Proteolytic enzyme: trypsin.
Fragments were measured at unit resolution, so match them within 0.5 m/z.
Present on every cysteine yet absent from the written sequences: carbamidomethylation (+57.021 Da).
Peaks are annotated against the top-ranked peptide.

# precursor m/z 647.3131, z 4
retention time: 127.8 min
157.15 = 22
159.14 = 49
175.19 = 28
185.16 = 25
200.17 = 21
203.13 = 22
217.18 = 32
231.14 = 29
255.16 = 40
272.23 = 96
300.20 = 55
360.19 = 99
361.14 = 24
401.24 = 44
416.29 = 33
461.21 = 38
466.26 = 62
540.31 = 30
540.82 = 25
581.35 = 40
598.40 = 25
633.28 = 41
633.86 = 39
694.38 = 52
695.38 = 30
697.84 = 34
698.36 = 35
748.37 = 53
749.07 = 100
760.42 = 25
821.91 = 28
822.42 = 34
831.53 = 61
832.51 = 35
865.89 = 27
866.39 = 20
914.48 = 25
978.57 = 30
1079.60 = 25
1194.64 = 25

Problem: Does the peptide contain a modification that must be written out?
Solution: The answer is no.

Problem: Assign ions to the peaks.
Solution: 175.19: y(1) | 466.26: y(3) | 581.35: y(4) | 694.38: y(5) | 831.53: y(6) | 416.29: y(6)++ | 978.57: y(7) | 1079.60: y(8) | 540.31: y(8)++ | 1194.64: y(9) | 633.28: y(10)++ | 697.84: y(11)++ | 748.37: y(12)++ | 821.91: y(13)++ | 865.89: y(14)++ | 300.20: b(2) | 401.24: b(3) | 760.42: b(6) | 157.15: y(1)-H2O | 272.23: a(2) | 159.14: imm W | 695.38: y(5) M+1 | 832.51: y(6) M+1

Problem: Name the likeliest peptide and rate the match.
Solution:
* WLTPFDPSFTEADTFHLDKYR, 0.99